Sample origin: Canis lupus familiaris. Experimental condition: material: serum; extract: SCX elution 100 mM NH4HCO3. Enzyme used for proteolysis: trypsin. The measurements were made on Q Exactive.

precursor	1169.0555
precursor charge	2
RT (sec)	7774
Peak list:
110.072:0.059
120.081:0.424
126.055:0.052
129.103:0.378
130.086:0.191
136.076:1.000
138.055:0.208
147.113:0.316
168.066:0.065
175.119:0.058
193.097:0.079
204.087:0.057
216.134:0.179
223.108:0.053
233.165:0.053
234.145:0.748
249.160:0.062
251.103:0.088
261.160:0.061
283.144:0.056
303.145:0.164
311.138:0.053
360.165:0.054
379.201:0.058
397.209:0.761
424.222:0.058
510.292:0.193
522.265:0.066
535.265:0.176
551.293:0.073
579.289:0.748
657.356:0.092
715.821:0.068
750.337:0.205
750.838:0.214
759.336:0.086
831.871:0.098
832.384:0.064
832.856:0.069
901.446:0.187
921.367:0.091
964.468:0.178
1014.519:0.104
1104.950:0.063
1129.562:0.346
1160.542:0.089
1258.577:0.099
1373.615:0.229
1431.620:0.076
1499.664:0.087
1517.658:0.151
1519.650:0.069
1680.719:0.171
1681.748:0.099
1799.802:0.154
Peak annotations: 147.11 (y(1) +K); 234.15 (y(2) +S); 397.21 (y(3) +Y); 510.29 (y(4) +L); 657.36 (y(5) +F); 964.47 (y(8) +GSY); 579.29 (b(4)); 901.45 (b(7) +PPQ); 1014.52 (b(8) +L); 1129.56 (b(9) +D); 1258.58 (b(10) +E); 1373.62 (b(11) +D); 715.82 (b(12)^2 +G); 1517.66 (b(13) +S); 759.34 (b(13)^2); 1680.72 (b(14) +Y); 129.10 (y(1)-18); 130.09 (y(1)-17); 216.13 (y(2)-18); 379.20 (y(3)-18); 360.17 (b(2)-17); 1499.66 (b(13)-18); 750.34 (b(13)-18^2); 750.84 (b(13)-17^2); 831.87 (b(14)-18^2); 193.10 (a(1)); 551.29 (a(4)); 1160.54 (prec-17^2); 223.11 (int SY-28); 251.10 (int SY); 283.14 (int YF-28); 311.14 (int YF); 424.22 (int YFL); 120.08 (Imm-F); 136.08 (Imm-Y)
Interpretation: [+57.0215]-YRTTPPQLDEDGSYFLYSK
Probability: 0.55
Other possibilities: other [0.45]
Observed mass: 2336.096 Da